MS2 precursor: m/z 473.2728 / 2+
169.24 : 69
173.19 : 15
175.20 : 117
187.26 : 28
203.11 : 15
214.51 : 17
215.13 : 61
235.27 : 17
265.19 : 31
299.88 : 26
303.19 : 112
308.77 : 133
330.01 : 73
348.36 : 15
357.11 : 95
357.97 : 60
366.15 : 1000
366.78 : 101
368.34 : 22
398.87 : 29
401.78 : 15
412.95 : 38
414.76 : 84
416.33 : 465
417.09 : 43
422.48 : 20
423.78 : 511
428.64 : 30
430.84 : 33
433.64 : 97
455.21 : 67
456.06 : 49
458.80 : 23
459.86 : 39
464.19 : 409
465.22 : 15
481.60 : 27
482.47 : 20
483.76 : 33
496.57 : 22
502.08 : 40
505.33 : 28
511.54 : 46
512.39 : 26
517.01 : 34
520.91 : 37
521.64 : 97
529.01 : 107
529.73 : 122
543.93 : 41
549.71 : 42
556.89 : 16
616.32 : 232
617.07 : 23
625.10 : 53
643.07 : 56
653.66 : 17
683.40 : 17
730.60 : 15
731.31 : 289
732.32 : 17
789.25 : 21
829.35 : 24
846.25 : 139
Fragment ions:
175.20	y1 +R
303.19	y2 +K
416.33	y3 +I
529.01	y4 +I
616.32	y5 +S
308.77	y5^2+
731.31	y6 +D
366.15	y6^2+
846.25	y7 +D
423.78	y7^2+
215.13	b2 +VD
330.01	b3 +D
357.11	y6-H2O^2+
829.35	y7-NH3
414.76	y7-H2O^2+
625.10	b6-H2O
464.19	prec-H2O^2+
732.32	y6 isotope
Top candidate: VDDSIIKR, 99%
Modified residues: none | Error: +2.1 ppm | Share of listed intensity explained: 70% | Bond coverage: 7 of 7 | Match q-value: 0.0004 | Protein: Alkyl hydroperoxide reductase subunit F (C8U37_1082, A0A2T5IKS9) | Taxon: Trichococcus patagoniensis | Observed mass: 944.531 Da | Order not shown by the fragments: none

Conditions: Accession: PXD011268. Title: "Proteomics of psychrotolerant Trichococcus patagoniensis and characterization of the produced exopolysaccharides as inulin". This sample is of Trichococcus patagoniensis origin. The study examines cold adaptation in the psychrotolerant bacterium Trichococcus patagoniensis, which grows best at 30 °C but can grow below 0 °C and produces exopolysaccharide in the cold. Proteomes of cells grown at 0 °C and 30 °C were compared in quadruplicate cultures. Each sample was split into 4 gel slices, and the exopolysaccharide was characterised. Recorded for this sample: strain: DSM 18806T; material: cells; treatment: growth at 0 °C; extract: French press lysate, in-gel tryptic digest; fraction: gel slice b. The sample was digested using trypsin. The fragmentation method was CID, and the measurements were made on LTQ Orbitrap. Low-resolution MS/MS; allow 0.5 m/z on fragment masses.